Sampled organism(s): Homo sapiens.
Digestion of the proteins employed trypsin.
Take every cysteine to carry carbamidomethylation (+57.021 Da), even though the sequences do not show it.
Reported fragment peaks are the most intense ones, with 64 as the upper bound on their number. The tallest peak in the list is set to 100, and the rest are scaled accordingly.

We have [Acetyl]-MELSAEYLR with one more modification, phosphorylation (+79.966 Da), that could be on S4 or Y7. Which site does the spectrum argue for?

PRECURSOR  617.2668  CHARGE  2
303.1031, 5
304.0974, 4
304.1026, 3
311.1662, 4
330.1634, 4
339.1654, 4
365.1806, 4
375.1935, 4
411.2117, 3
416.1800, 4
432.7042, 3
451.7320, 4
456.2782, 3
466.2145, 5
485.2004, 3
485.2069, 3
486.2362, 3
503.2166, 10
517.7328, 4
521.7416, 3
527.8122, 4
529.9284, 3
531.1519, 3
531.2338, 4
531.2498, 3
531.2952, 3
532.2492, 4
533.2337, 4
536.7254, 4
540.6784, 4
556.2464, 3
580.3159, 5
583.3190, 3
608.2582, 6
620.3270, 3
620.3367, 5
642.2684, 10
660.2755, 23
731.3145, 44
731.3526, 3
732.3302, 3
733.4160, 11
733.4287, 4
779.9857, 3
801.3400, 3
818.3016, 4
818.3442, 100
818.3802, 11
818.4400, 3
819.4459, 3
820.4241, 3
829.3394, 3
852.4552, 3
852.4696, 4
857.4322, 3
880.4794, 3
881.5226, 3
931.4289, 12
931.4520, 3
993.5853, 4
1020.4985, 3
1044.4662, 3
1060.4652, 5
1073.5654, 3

Answer: Y7 ([Acetyl]-MELSAEY[Phospho]LR). b4+ at 503.2166, y4+ at 660.2755 and y5+ at 731.3145 can be explained by Y7 but not by S4.

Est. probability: 99%
Annotated peaks: 531.2338 y3+, 660.2755 y4+, 731.3145 y5+, 818.3442 y6+, 931.4289 y7+, 466.2145 y7++, 1060.4652 y8+, 303.1031 b2+, 416.1800 b3+, 503.2166 b4+, 642.2684 y4-H2O+, 521.7416 y8-H2O++, 485.2069 b4-H2O+, 556.2464 b5-H2O+, 608.2582 p-H2O++, 330.1634 ELS internal, 531.1519 SAEY[Phospho] internal